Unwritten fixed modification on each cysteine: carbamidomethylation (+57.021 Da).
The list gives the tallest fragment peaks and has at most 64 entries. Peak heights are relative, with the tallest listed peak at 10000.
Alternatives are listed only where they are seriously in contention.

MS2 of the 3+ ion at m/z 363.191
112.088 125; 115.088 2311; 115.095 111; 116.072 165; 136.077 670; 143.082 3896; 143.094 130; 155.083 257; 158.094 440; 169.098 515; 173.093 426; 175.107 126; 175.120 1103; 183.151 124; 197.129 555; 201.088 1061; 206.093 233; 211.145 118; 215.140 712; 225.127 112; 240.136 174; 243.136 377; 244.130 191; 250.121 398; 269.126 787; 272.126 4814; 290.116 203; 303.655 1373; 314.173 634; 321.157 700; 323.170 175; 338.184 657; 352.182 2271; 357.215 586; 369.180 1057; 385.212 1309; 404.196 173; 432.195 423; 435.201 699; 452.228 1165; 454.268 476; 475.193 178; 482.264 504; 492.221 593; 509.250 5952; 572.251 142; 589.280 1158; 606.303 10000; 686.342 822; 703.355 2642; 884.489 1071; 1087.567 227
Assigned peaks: 112.088: imm. R-NH3, 115.088: a2, 136.077: imm. Y, 143.082: b2, 155.083: int PG, 158.094: y1-NH3, 173.093: int AE-CO, 175.120: y1, 183.151: int LP-CO, 201.088: int AE, 211.145: int LP, 215.140: int EL-CO, 225.127: int EL-H2O, 243.136: int EL, 244.130: a3, 269.126: int PGN, 272.126: b3, 303.655: y5++, 314.173: int AEL, 321.157: y2-NH3, 338.184: y2, 352.182: y6++, 357.215: a4, 385.212: b4, 435.201: y3-NH3, 452.228: y3, 454.268: a5, 482.264: b5, 492.221: y4-NH3, 509.250: y4, 589.280: y5-NH3, 606.303: y5, 703.355: y6, 1087.567: precursor
Rank 1: AAELPPGNYR [99%]
Formula: C48H74N14O15
Calculated monoisotopic mass: 1086.5458 Da
Matched intensity: 88%
Bonds covered: 8 of 9
Protein match: Beta-crystallin B1 (CRYBB1, P53674)
Protein's organism: Homo sapiens
Neutral mass: 1086.551 Da
Order not fixed by the main ion series: none

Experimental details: The sample was sourced from Homo sapiens. The digestion used trypsin. Fragmented using HCD.